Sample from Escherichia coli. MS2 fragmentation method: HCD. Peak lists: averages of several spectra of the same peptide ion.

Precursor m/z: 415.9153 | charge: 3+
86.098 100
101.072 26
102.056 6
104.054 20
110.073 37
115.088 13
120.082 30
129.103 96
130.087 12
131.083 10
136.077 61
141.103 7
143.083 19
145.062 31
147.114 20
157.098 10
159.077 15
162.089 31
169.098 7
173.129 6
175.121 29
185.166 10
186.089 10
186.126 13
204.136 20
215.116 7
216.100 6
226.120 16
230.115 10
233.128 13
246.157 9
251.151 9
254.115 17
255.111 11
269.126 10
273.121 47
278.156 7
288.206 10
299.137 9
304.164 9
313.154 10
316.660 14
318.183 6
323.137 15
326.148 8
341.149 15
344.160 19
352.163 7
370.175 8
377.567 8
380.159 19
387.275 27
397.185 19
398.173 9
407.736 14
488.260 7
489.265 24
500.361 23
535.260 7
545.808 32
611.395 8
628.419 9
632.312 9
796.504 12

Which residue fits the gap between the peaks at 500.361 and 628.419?
The two peaks differ by 128.058; this matches glutamine (Q), residue mass 128.059.

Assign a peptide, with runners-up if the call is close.
YGKTPAQIVIR
Estimated probability: 99%
Other candidates: none found

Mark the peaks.
mz,ion
86.098,immonium L/I
101.072,immonium Q
136.077,immonium Y
175.121,y1
288.206,y2
387.275,y3
500.361,y4
611.395,y5-NH3
628.419,y5
796.504,y7

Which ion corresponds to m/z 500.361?
It is y4 at m/z 500.361: the last 4 residues (IVIR), charge 1+.